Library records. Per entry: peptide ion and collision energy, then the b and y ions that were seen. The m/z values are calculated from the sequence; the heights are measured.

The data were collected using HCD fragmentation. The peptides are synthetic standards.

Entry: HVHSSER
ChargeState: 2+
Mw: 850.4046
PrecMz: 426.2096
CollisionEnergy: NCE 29
masses: [175.119, 237.135, 308.146, 357.680, 391.194, 478.226, 615.284, 714.353]
heights: [15, 45, 10, 6, 2, 21, 100, 24]
assignment: ["y1", "b2", "y5^2", "y6^2", "y3", "y4", "y5", "y6"]

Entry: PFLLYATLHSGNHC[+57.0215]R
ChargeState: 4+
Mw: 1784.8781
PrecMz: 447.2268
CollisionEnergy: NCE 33
masses: [175.119, 236.608, 245.128, 289.793, 335.150, 358.213, 365.656, 434.186, 471.297, 472.209, 490.728, 541.251, 576.770, 634.360, 643.273, 658.302, 714.844, 730.305, 867.364]
heights: [32, 15, 68, 12, 26, 73, 21, 100, 31, 15, 19, 37, 58, 13, 42, 59, 32, 77, 44]
assignment: ["y1", "y3^2", "b2", "y7^3", "y2", "b3", "y6^2", "y7^2", "b4", "y3", "y8^2", "y9^2", "y10^2", "b5", "y5", "y11^2", "y12^2", "y6", "y7"]

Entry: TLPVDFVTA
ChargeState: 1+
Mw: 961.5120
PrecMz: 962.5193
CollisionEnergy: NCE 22
masses: [191.103, 215.139, 290.171, 312.192, 411.260, 437.239, 526.287, 552.266, 673.356, 748.388, 772.424, 861.472, 873.472]
heights: [1, 1, 1, 2, 5, 2, 5, 4, 28, 100, 62, 1, 19]
assignment: ["y2", "b2", "y3", "b3", "b4", "y4", "b5", "y5", "b6", "y7", "b7", "y8", "b8"]

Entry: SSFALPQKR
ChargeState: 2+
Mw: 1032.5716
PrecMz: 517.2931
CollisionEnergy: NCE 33
masses: [175.071, 175.119, 264.666, 303.214, 321.208, 322.140, 356.727, 393.177, 430.261, 431.272, 473.777, 506.261, 528.325, 641.409, 712.446, 859.515]
heights: [7, 18, 5, 2, 6, 19, 6, 29, 26, 2, 11, 4, 100, 25, 30, 11]
assignment: ["b2", "y1", "y4^2", "y2", "y5^2", "b3", "y6^2", "b4", "y7^2", "y3", "y8^2", "b5", "y4", "y5", "y6", "y7"]

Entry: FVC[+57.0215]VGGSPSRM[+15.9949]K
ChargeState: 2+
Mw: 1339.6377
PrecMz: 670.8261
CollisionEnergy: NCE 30
masses: [147.113, 247.144, 294.148, 407.175, 506.243, 524.256, 547.758, 597.292, 634.334, 707.318, 721.366, 778.388, 835.409, 934.477, 1047.504, 1094.508, 1193.577, 1194.539]
heights: [10, 29, 2, 65, 4, 2, 86, 10, 27, 4, 9, 25, 100, 40, 3, 44, 3, 3]
assignment: ["y1", "b2", "y2", "b3", "b4", "b10^2", "y10^2", "y11^2", "y5", "b7", "y6", "y7", "y8", "y9", "b10", "y10", "y11", "b11"]

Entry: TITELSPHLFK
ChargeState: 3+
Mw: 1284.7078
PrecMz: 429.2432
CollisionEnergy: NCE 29
masses: [147.113, 215.139, 294.181, 316.187, 321.192, 364.708, 407.265, 421.250, 485.771, 536.295, 544.324, 641.377, 728.409, 841.493, 970.536]
heights: [39, 57, 20, 13, 13, 8, 14, 10, 6, 37, 15, 61, 64, 100, 7]
assignment: ["y1", "b2", "y2", "b3", "y5^2", "y6^2", "y3", "y7^2", "y8^2", "y9^2", "y4", "y5", "y6", "y7", "y8"]

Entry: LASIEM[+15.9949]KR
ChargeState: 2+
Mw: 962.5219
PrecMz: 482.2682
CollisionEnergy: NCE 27
masses: [175.119, 185.128, 272.160, 303.214, 346.692, 390.208, 425.726, 579.292, 692.376, 779.408, 850.445]
heights: [6, 42, 14, 2, 7, 100, 68, 31, 17, 81, 21]
assignment: ["y1", "b2", "b3", "y2", "y5^2", "y6^2", "y7^2", "y4", "y5", "y6", "y7"]

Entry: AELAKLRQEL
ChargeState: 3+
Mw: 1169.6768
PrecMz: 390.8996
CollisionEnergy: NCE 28
masses: [132.102, 201.087, 314.171, 389.203, 391.748, 393.745, 429.264, 455.777, 485.806, 545.304, 550.327, 658.388, 786.483, 857.520, 970.604]
heights: [11, 32, 3, 1, 1, 34, 44, 1, 21, 47, 7, 100, 67, 71, 1]
assignment: ["y1", "b2", "b3", "y3", "b7^2", "y6^2", "y7^2", "b8^2", "y8^2", "y4", "y9^2", "y5", "y6", "y7", "y8"]

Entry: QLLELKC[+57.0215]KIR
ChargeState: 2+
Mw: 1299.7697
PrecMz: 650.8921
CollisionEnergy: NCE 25
masses: [175.119, 242.150, 288.203, 355.234, 409.257, 473.779, 484.277, 530.321, 576.329, 586.863, 597.361, 704.424, 817.508, 946.550, 1059.634, 1126.665]
heights: [80, 88, 20, 27, 19, 16, 22, 100, 66, 37, 13, 62, 59, 89, 92, 14]
assignment: ["y1", "b2", "y2", "b3", "y6^2", "y7^2", "b4", "y8^2", "y4", "y9^2", "b5", "y5", "y6", "y7", "y8", "b9"]